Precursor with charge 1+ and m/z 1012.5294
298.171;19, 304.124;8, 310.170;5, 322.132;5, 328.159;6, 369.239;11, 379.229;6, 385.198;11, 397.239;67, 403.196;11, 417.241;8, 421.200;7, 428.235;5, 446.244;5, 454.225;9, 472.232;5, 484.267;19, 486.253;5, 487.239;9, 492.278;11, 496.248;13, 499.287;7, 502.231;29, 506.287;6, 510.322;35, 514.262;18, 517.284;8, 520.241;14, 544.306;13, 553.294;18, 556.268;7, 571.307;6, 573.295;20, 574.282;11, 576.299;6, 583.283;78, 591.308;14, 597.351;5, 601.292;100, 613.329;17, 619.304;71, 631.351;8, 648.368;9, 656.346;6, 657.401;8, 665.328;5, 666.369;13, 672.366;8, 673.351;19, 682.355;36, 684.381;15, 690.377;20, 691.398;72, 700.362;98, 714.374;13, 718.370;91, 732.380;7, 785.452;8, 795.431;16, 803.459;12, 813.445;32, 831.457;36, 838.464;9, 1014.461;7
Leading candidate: SSFPTVVIY
Conf.: 0.99
Chemical formula: C49H73N9O14 | Monoisotopic mass: 1011.5277 Da | Share of listed intensity explained: 57% | Bonds covered: 6 of 8 | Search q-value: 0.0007 | Protein: GPN-loop GTPase 1 (GPN1, Q9HCN4) | Organism: Homo sapiens | Order not shown by the fragments: P4-T5
Peak annotations:
298.171;19 "int(PTV)", 304.124;8 "unknown", 310.170;5 "unknown", 322.132;5 "b3", 328.159;6 "unknown", 369.239;11 "unknown", 379.229;6 "unknown", 385.198;11 "unknown", 397.239;67 "int(PTVV)", 403.196;11 "unknown", 417.241;8 "unknown", 421.200;7 "unknown", 428.235;5 "unknown", 446.244;5 "unknown", 454.225;9 "unknown", 472.232;5 "unknown", 484.267;19 "unknown", 486.253;5 "unknown", 487.239;9 "unknown", 492.278;11 "unknown", 496.248;13 "unknown", 499.287;7 "unknown", 502.231;29 "b5-H2O", 506.287;6 "unknown", 510.322;35 "int(PTVVI)", 514.262;18 "unknown", 517.284;8 "unknown", 520.241;14 "b5", 544.306;13 "unknown", 553.294;18 "unknown", 556.268;7 "unknown", 571.307;6 "unknown", 573.295;20 "unknown", 574.282;11 "unknown", 576.299;6 "unknown", 583.283;78 "unknown", 591.308;14 "a6", 597.351;5 "unknown", 601.292;100 "b6-H2O", 613.329;17 "unknown", 619.304;71 "b6", 631.351;8 "unknown", 648.368;9 "unknown", 656.346;6 "unknown", 657.401;8 "unknown", 665.328;5 "unknown", 666.369;13 "unknown", 672.366;8 "unknown", 673.351;19 "unknown", 682.355;36 "unknown", 684.381;15 "unknown", 690.377;20 "a7", 691.398;72 "y6", 700.362;98 "b7-H2O", 714.374;13 "unknown", 718.370;91 "b7", 732.380;7 "unknown", 785.452;8 "unknown", 795.431;16 "unknown", 803.459;12 "a8", 813.445;32 "b8-H2O", 831.457;36 "b8", 838.464;9 "y7", 1014.461;7 "unknown"

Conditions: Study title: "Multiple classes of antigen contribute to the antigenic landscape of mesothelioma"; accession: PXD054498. The sample material stems from Homo sapiens. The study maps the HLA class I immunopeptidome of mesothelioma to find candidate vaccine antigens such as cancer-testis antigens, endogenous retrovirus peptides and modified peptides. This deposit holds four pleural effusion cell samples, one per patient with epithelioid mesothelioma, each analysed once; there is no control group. Recorded for this sample: material: pleural effusion cells; clinical group: epithelioid malignant pleural mesothelioma; extract: HLA class I peptides (W6/32 immunoprecipitation). The analysis was done without digesting the sample with a protease. Instrument for these spectra: Bruker Daltonics timsTOF series.